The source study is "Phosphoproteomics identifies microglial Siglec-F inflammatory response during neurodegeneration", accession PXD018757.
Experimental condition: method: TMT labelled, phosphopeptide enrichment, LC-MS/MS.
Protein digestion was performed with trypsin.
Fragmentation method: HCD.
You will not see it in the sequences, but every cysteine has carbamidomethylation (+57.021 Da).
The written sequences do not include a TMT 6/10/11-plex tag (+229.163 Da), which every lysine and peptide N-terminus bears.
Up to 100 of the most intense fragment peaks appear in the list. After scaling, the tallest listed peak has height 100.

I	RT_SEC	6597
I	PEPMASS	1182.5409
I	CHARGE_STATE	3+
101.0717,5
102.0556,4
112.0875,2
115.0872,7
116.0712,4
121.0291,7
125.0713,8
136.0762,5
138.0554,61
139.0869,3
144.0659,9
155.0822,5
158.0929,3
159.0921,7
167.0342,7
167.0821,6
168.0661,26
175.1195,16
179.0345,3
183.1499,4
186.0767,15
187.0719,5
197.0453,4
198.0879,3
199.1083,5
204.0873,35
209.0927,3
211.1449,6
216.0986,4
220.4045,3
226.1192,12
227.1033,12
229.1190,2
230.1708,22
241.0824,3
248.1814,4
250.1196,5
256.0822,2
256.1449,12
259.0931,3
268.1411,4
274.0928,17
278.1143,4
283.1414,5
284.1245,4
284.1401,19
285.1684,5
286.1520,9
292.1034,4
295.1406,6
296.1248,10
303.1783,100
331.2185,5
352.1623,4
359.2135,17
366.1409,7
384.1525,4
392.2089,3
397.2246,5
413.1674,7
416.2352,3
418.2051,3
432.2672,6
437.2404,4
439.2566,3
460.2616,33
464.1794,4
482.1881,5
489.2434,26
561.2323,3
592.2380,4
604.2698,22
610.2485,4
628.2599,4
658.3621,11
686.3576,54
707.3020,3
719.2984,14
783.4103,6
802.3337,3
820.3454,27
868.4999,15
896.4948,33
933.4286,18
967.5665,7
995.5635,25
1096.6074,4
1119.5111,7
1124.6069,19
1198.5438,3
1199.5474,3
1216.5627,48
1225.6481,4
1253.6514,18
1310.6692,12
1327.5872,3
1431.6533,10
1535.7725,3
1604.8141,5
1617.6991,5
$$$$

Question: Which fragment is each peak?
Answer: {"175.1195": "y1 +R", "303.1783": "y2 +Q", "418.2051": "y3 +D", "489.2434": "y4 +A", "604.2698": "y5 +D", "719.2984": "y6 +D", "820.3454": "y7 +T", "933.4286": "y8 +L", "1119.5111": "y9 +W", "1216.5627": "y10 +P", "1431.6533": "y12 +SQ", "359.2135": "b1 +E", "460.2616": "b2 +T", "686.3576": "b4 +PE", "783.4103": "b5 +P", "896.4948": "b6 +L", "995.5635": "b7 +V", "1124.6069": "b8 +E", "1253.6514": "b9 +E", "1310.6692": "b10 +G", "1535.7725": "b12 +PQ", "158.0929": "y1-NH3", "285.1684": "y2-H2O", "286.1520": "y2-NH3", "802.3337": "y7-H2O", "1198.5438": "y10-H2O", "1327.5872": "y11-NH3", "1604.8141": "b13-H3PO4", "331.2185": "a1", "432.2672": "a2", "658.3621": "a4", "868.4999": "a6", "967.5665": "a7", "1096.6074": "a8", "1225.6481": "a9", "155.0822": "internal-GP", "183.1499": "internal-PL-CO", "187.0719": "internal-EG", "198.0879": "internal-SQ-H2O", "199.1083": "internal-TP", "209.0927": "internal-PE-H2O", "211.1449": "internal-PL", "216.0986": "internal-SQ", "226.1192": "internal-PQ", "227.1033": "internal-PE", "229.1190": "internal-VE", "241.0824": "internal-EE-H2O", "256.1449": "internal-PW-CO", "259.0931": "internal-EE", "283.1414": "internal-GPQ", "284.1245": "internal-EGP", "284.1401": "internal-PW", "397.2246": "internal-PWL", "413.1674": "internal-EEGP", "437.2404": "internal-PEPL", "439.2566": "internal-EPLV", "628.2599": "internal-PEGESQ", "101.0717": "Q immonium", "102.0556": "E immonium", "112.0875": "R-NH3 immonium", "159.0921": "W immonium", "230.1708": "intact tag", "1199.5474": "y10-H2O+i"}

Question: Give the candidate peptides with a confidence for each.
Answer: ETPEPLVEEGPQS[Phospho]PEGESQPWLTDDADQR, 99%

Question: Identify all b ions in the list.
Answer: b1, b2, b4, b5, b6, b7, b8, b9, b10 and b12.